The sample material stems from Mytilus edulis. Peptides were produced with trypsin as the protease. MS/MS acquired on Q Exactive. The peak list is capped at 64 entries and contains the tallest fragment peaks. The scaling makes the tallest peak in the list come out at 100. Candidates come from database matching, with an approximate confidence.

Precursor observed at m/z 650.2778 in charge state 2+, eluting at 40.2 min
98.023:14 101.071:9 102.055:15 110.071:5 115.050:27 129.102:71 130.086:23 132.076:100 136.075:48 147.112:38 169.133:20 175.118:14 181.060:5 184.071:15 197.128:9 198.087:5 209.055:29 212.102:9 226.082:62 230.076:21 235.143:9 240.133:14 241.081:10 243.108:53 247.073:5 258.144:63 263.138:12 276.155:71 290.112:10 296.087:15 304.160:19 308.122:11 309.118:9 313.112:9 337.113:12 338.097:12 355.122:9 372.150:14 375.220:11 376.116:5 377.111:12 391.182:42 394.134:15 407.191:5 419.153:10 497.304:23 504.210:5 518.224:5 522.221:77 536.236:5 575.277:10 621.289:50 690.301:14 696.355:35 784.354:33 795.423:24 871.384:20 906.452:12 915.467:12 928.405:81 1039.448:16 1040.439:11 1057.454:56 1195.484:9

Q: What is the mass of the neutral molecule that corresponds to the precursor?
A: Computed: 1298.541 Da. Method: (m/z − 1.00728) × 2.

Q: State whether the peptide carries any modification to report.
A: None.

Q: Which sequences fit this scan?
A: NQEGSYVMDEK - very strong

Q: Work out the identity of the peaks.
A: [(928.405, "y8"), (522.221, "y4"), (276.155, "y2"), (129.102, "y1-H2O"), (258.144, "y2-H2O"), (226.082, "b2-NH3"), (1057.454, "y9"), (243.108, "b2"), (621.289, "y5"), (136.075, "imm(Y)"), (391.182, "y3"), (147.112, "y1"), (784.354, "y6"), (130.086, "y1-NH3"), (871.384, "y7"), (102.055, "imm(E)"), (372.150, "b3"), (263.138, "internal-YV"), (308.122, "internal-GSY"), (290.112, "internal-GSY-H2O"), (101.071, "imm(Q)"), (355.122, "b3-NH3"), (235.143, "internal-YV-CO"), (247.073, "internal-MD"), (407.191, "internal-GSYV"), (376.116, "internal-MDE"), (504.210, "y4-H2O")]

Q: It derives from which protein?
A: NOTCH3 (MEDL_51321, A0A8S3U9R7), residues 769 to 779 (other genes whose proteins hold it: 1).

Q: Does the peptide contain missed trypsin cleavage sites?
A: No missed sites.

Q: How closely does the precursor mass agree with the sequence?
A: The m/z should be 650.2797 in theory, so the error is -2.9 ppm.